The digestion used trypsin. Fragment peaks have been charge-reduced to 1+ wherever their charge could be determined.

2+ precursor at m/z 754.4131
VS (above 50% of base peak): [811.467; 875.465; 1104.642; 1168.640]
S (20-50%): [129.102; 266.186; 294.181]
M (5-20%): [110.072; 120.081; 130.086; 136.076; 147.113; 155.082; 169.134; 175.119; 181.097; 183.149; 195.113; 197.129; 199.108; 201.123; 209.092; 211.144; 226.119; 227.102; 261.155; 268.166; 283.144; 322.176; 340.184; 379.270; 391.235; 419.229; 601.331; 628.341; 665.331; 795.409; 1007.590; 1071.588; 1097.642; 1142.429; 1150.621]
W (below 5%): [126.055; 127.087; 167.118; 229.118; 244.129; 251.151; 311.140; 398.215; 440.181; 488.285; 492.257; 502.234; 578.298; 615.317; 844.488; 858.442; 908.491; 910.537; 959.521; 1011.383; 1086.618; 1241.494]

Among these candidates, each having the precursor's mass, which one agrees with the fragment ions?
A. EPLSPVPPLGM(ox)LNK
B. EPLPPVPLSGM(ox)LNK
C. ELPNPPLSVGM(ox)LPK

Result: B, EPLPPVPLSGM(ox)LNK. The b and y ions that match come to 6 for A, 9 for B and 3 for C.

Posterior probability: 99%
Ion assignments:
- 129.102: y1-H2O
- 130.086: y1-NH3
- 147.113: y1
- 199.108: a2
- 209.092: b2-H2O
- 227.102: b2
- 244.129: y2-NH3
- 261.155: y2
- 294.181: internal-PPV
- 322.176: b3-H2O
- 340.184: b3
- 391.235: internal-PPVP
- 419.229: b4-H2O
- 502.234: internal-PLSGM(ox)
- 578.298: y5
- 601.331: y6-CH4SO
- 615.317: internal-PLSGM(ox)L
- 665.331: y6
- 811.467: y8-CH4SO
- 858.442: y8-NH3
- 875.465: y8
- 910.537: y9-CH4SO
- 1007.590: y10-CH4SO
- 1071.588: y10
- 1104.642: y11-CH4SO
- 1150.621: y11-H2O
- 1168.640: y11